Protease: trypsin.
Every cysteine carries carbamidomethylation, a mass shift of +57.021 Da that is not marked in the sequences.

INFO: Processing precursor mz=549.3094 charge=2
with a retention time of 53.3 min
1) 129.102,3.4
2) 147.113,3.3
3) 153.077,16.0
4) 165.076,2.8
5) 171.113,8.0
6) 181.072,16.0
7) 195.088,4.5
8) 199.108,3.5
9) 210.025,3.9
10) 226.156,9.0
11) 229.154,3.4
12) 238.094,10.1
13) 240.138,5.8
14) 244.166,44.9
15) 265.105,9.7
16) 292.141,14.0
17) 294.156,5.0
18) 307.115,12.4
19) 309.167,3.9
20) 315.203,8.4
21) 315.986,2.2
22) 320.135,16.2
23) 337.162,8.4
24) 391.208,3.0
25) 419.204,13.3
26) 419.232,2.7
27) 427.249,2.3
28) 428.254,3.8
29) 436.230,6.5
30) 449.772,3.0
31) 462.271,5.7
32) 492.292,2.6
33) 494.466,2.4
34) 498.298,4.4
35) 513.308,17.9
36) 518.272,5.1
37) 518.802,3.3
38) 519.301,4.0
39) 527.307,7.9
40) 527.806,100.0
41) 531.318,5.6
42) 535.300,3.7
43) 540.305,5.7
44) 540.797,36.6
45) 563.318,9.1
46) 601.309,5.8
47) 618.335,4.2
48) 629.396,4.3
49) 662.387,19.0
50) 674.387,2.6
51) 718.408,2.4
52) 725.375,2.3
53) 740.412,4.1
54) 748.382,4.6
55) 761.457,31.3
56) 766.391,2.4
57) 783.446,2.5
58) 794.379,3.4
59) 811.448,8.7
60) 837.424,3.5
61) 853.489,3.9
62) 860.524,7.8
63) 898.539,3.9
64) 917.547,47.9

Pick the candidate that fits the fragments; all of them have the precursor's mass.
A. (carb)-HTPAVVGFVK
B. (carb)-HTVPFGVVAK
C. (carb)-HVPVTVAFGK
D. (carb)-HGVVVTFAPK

Pick D, (carb)-HGVVVTFAPK.

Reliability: probable, 90%
Annotation:
y1-H2O+: 129.102
y1+: 147.113
a1+: 153.077
b1+: 181.072
y2-H2O+: 226.156
b2+: 238.094
y2+: 244.166
a3+: 309.167
y3+: 315.203
b3+: 337.162
internal-VTFA: 419.232
b4+: 436.230
y4+: 462.271
b5+: 535.300
prec-H2O++: 540.305
prec-NH3++: 540.797
y5+: 563.318
b6-H2O+: 618.335
y6+: 662.387
y7+: 761.457
y8+: 860.524
y9+: 917.547